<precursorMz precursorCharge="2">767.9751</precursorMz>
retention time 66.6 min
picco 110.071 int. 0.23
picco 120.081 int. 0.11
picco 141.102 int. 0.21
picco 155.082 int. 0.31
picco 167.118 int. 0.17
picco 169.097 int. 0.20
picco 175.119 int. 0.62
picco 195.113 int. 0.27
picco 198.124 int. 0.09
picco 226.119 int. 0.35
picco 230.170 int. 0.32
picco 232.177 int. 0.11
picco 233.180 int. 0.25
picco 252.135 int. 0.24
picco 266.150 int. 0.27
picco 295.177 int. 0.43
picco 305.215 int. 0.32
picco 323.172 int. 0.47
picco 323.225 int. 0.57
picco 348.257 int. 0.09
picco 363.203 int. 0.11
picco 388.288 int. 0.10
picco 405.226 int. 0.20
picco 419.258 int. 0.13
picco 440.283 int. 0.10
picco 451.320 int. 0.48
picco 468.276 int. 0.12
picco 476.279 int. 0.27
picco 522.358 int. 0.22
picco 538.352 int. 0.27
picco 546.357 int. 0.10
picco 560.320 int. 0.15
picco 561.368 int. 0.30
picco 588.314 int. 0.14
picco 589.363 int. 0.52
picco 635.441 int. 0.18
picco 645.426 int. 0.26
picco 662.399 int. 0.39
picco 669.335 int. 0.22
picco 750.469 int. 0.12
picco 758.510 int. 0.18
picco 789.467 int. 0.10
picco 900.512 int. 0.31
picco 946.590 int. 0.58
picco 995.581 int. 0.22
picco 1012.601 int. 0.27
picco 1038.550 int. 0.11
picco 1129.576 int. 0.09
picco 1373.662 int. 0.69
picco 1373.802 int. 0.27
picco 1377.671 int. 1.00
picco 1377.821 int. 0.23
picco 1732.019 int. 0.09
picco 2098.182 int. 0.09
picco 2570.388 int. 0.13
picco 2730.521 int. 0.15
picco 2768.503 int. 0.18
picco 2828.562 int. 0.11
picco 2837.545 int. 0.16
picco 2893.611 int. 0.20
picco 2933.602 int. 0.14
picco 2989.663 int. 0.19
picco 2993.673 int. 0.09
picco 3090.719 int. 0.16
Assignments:
451.32: y1 +K[TMTpro]
522.36: y2 +A
635.44: y3 +I
750.47: y4 +D
946.59: y6 +PV
419.26: b1 +[TMTpro]-N
476.28: b2 +G
589.36: b3 +L
900.51: b6 +PVD
995.58: b7-H2O
561.37: a3
305.22: intact tag
Shortlist:
#1 [TMTpro]-NGLPVDIAK[TMTpro] - 99%
Elemental formula: C57[13C]14H121N13[15N]4O19
Monoisotopic mass: 1533.9376 Da
Error: -1.3 ppm
Bonds covered: 7 of 8
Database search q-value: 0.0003
Protein: Coiled-coil and C2 domain-containing protein 1A (Cc2d1a, Q66HA5)
Residues: 530-538
Organism: Rattus norvegicus
Precursor neutral mass: 1533.936 Da
Residues the ladder does not order: P4-V5

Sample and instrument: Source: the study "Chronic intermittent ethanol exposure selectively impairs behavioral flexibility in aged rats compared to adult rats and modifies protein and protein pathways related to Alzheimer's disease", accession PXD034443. The sample originates from Rattus norvegicus. Peptides were produced with trypsin as the protease. The mass spectrometer used for acquisition was Q Exactive HF.